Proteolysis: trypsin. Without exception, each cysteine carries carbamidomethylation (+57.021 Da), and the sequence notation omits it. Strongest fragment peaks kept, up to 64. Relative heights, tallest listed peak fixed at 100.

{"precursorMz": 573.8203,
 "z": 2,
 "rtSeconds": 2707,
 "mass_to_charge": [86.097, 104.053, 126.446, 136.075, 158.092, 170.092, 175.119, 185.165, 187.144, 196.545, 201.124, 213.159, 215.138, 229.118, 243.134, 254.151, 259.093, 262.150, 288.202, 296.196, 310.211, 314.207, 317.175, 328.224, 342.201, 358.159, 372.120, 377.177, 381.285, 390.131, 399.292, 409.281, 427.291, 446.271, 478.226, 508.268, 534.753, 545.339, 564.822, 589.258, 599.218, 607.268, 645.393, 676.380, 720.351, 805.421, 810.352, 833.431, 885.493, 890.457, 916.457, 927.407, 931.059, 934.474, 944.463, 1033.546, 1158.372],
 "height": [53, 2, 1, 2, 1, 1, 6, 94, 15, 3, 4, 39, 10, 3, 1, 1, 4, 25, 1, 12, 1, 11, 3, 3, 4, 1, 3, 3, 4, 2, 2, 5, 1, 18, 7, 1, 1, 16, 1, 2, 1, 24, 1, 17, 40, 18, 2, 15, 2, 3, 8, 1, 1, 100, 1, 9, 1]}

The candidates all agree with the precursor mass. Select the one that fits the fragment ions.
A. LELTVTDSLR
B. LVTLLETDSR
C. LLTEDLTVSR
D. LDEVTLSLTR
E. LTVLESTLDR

B
Totals of matched b and y ions: 4 for A, 13 for B, 5 for C, 4 for D and 7 for E.

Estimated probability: 0.99
Peak assignments:
ion	m/z
immonium L/I	86.097
y1-NH3	158.092
y1	175.119
a2	185.165
int. TL-CO	187.144
int. VT	201.124
b2	213.159
int. TL	215.138
int. LE	243.134
y2	262.150
b3-H2O	296.196
int. TLL-H2O	310.211
b3	314.207
int. TLL	328.224
y3	377.177
b4-H2O	409.281
b4	427.291
y4	478.226
precursor-H2O 2+	564.822
y5-H2O	589.258
y5	607.268
y6	720.351
y7	833.431
b8	885.493
y8	934.474
y9	1033.546
Another precursor seems to contribute: LVEEMVGTIR/2 at m/z 573.81, with y2 288.202, b3 342.201, y4 446.271, y5 545.339, y6 676.380, y7 805.421